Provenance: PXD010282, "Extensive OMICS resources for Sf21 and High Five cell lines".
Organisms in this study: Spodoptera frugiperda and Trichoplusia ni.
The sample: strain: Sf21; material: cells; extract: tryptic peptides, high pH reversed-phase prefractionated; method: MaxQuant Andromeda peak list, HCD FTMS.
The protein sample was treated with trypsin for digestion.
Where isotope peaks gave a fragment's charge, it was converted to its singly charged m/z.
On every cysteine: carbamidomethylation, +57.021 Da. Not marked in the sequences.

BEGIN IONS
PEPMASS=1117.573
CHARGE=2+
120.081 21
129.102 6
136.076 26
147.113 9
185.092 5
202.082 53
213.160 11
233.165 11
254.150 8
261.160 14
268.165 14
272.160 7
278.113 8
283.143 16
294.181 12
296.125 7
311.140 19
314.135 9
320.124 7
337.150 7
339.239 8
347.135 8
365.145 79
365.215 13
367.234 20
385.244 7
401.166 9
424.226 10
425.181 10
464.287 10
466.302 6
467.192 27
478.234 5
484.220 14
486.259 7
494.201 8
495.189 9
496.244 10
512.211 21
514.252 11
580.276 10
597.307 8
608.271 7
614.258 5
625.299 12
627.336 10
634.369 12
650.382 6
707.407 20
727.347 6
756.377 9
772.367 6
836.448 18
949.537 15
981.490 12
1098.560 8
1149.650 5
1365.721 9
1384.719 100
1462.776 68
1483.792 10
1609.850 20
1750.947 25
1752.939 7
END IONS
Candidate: SNYFLFPSESIIEGSVVAFK
Confidence: near certain
Modified residues: none
Elemental formula: C106H156N22O31
Theoretical neutral mass: 2233.1307 Da
Explained intensity: 65%
Bonds covered: 15 of 19
Order taken from the database: S1-N2, S8-E9, S10-I11, S15-V16
Matched peaks: 365.145 = b3; 1462.776 = y14; 202.082 = b2; 136.076 = immonium Y; 120.081 = immonium F; 512.211 = b4; 707.407 = y7; 1609.850 = y15; 311.140 = internal YF; 836.448 = y8; 283.143 = internal YF-CO; 949.537 = y9; 484.220 = a4; 261.160 = internal FL; 365.215 = y3; 625.299 = b5; 294.181 = y2; 514.252 = internal PSESI; 233.165 = internal FL-CO; 424.226 = internal YFL; 425.181 = internal NYF; 464.287 = y4; 627.336 = internal PSESII; 147.113 = y1; 495.189 = b4-NH3; 401.166 = internal PSES; 1365.721 = y13; 314.135 = internal PSE; 494.201 = b4-H2O; 597.307 = a5; 278.113 = internal NY; 347.135 = b3-H2O; 608.271 = b5-NH3; 296.125 = internal PSE-H2O; 337.150 = a3; 129.102 = y1-H2O; 772.367 = b6; 650.382 = y6; 1149.650 = y11; 185.092 = internal PS